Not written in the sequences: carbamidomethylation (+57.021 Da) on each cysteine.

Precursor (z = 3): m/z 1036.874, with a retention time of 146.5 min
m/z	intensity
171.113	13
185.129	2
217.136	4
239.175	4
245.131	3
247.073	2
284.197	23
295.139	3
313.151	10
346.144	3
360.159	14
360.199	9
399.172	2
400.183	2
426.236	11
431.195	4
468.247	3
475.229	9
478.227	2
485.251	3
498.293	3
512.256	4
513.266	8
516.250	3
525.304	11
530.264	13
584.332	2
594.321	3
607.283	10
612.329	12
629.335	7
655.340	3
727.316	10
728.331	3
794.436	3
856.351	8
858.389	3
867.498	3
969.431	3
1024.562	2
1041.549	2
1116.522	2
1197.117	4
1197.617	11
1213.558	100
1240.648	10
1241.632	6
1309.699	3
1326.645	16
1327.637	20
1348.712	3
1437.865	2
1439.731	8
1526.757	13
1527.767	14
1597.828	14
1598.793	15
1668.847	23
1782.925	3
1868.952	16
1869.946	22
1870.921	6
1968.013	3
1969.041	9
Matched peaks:
360.199,y3 +ANR
475.229,y4 +D
727.316,y6 +HD
856.351,y7 +E
969.431,y8 +L
1116.522,y9 +F
1213.558,y10 +P
607.283,y10++
1326.645,y11 +I
1439.731,y12 +L
1526.757,y13 +S
1597.828,y14 +A
1668.847,y15 +A
1868.952,y17 +SI
1968.013,y18 +V
1197.117,y22++
171.113,b2 +VA
284.197,b3 +L
530.264,b5 +MD
629.335,b6 +V
1240.648,b12
512.256,b5-H2O
1309.699,b13-H2O
185.129,int(AL)
217.136,int(LM-CO)
245.131,int(LM)
247.073,int(MD)
295.139,int(PSQ-H2O)
313.151,int(PSQ)
346.144,int(MDV)
360.159,int(LMD)
400.183,int(SPSQ)
426.236,int(PSQL)
431.195,int(ALMD)
525.304,int(PSQLV)
1197.617,y22++ M+1
1327.637,y11 M+1
1527.767,y13 M+1
1869.946,y17 M+1
ID: VALMDVSPSQLVSIAASLIPFLEHDDANR
How sure: 0.99
Chemical formula: C137H222N36O44S
Monoisotopic mass: 3107.5961 Da
Explained intensity: 81%
Bonds covered: 19 of 28
Precursor neutral mass: 3107.600 Da

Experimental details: Sample details: organism: Bdellovibrio bacteriovorus; material: cells; extract: whole cell extract; method: Q Exactive, HCD, 120 min gradient. Enzyme: trypsin. Fragmentation used: HCD.